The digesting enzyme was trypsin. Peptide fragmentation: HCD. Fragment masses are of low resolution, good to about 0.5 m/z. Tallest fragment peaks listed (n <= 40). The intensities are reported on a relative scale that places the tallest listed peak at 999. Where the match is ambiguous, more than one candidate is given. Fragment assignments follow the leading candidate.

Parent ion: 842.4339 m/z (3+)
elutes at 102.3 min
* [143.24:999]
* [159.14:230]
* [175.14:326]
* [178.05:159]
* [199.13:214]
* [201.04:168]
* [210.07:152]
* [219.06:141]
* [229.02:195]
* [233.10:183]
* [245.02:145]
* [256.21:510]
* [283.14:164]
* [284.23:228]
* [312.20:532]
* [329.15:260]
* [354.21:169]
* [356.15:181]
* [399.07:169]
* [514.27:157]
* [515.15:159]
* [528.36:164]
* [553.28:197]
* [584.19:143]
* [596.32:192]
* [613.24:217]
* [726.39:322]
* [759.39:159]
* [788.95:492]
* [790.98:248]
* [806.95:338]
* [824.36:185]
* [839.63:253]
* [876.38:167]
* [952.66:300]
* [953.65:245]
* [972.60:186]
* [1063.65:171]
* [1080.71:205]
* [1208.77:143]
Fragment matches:
y1: 175.14
y2: 312.20
y4: 514.27
y5: 613.24
y6: 726.39
y7: 839.63
y8: 952.66
y9: 1080.71
y10: 1208.77
b2: 284.23
b4: 528.36
b5 2+: 329.15
y9-NH3: 1063.65
a1: 143.24
a2: 256.21
Candidate: (cam)-ILDEEVFEGDIQQLLLVSDHR [70%]